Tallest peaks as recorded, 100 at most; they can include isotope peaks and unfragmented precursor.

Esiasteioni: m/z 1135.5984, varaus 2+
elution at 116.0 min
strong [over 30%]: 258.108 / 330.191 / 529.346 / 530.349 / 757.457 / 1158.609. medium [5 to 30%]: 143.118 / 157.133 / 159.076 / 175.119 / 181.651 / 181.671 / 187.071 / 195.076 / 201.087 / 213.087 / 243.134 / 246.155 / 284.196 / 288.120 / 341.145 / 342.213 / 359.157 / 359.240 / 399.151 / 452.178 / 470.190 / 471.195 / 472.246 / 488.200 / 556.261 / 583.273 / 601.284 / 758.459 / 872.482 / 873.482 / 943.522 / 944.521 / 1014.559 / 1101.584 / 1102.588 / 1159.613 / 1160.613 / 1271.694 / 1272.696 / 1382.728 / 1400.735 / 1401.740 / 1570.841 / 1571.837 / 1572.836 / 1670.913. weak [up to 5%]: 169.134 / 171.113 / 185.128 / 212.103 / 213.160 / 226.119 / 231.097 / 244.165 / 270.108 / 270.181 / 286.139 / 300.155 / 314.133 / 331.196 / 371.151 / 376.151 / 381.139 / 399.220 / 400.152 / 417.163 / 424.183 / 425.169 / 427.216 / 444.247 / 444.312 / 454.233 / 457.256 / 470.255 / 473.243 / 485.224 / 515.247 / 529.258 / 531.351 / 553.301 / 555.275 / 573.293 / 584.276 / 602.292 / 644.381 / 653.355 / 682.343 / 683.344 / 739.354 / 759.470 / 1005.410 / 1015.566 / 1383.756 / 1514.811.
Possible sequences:
  ETGEALVGIELGSAADLDGLLAR: 99%
Elemental formula: C97H164N26O36
Error: +0.9 ppm
Matched intensity: 78%
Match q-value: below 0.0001
Source protein: L-threonine dehydratase biosynthetic IlvA (ilvA, P9WG95)
Organism: Mycobacterium tuberculosis
Matched peaks: 143.118 (internal GI-CO); 157.133 (internal AL-CO); 159.076 (internal TG); 171.113 (internal GI); 175.119 (y1); 185.128 (internal AL); 187.071 (internal GE); 201.087 (internal EA); 213.087 (b2-H2O); 213.160 (internal LV); 231.097 (b2); 243.134 (internal IE); 246.155 (y2); 258.108 (internal GEA); 270.108 (b3-H2O); 270.181 (internal LVG); 284.196 (internal ALV); 286.139 (internal LDG); 288.120 (b3); 300.155 (internal GIE); 342.213 (y3-NH3); 359.157 (internal TGEA); 359.240 (y3); 399.151 (b4-H2O); 400.152 (b4-H2O iso1); 417.163 (b4); 470.190 (b5-H2O); 471.195 (b5-H2O iso1); 488.200 (b5); 529.346 (y5); 530.349 (y5 iso1); 531.351 (y5 iso2); 583.273 (b6-H2O); 584.276 (b6-H2O iso1); 601.284 (b6); 602.292 (b6 iso1); 682.343 (b7-H2O); 683.344 (b7-H2O iso1); 739.354 (b8-H2O); 757.457 (y7); 758.459 (y7 iso1); 872.482 (y8); 873.482 (y8 iso1); 943.522 (y9); 944.521 (y9 iso1); 1014.559 (y10); 1015.566 (y10 iso1); 1101.584 (y11); 1102.588 (y11 iso1); 1158.609 (y12); 1159.613 (y12 iso1); 1160.613 (y12 iso2); 1271.694 (y13); 1272.696 (y13 iso1); 1382.728 (y14-H2O); 1400.735 (y14); 1401.740 (y14 iso1); 1570.841 (y16); 1571.837 (y16 iso1); 1572.836 (y16 iso2)

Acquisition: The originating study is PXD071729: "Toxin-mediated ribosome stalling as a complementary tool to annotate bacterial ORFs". The sample was obtained from Mycobacterium tuberculosis H37Rv. Digestion of the proteins employed trypsin. The data come from Orbitrap Eclipse.